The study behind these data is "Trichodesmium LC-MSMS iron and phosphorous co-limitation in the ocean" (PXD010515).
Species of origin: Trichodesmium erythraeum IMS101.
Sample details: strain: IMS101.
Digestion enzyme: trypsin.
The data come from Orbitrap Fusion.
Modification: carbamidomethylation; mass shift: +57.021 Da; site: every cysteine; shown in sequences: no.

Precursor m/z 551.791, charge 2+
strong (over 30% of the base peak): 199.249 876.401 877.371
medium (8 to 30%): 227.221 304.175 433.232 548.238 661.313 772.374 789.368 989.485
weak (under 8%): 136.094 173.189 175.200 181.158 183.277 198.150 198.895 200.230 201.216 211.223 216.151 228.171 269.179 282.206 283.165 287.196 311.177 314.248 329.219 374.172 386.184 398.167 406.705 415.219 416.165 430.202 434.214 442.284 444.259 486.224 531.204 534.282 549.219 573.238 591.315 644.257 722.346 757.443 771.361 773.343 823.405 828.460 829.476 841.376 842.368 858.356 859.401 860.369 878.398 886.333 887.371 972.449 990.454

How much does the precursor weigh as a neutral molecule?
From (m/z − 1.00728) × 2 we get 1101.567 Da.

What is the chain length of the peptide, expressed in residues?
It has 9 residues.

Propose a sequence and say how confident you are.
* LLSQLDEER: confident

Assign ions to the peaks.
386.184  y6-18^2
486.224  int. QLDE
531.204  y4-17
661.313  y5
771.361  y6-18
789.368  y6
876.401  y7
972.449  y8-17
989.485  y8

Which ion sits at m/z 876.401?
The m/z 876.401 peak is y7, meaning the last 7 residues (SQLDEER), charge 1+.

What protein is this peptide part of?
Glucose-6-phosphate 1-dehydrogenase (zwf, Q118F3), residues 117 to 125.

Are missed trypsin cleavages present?
None.

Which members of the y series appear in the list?
y5, y6, y7 and y8.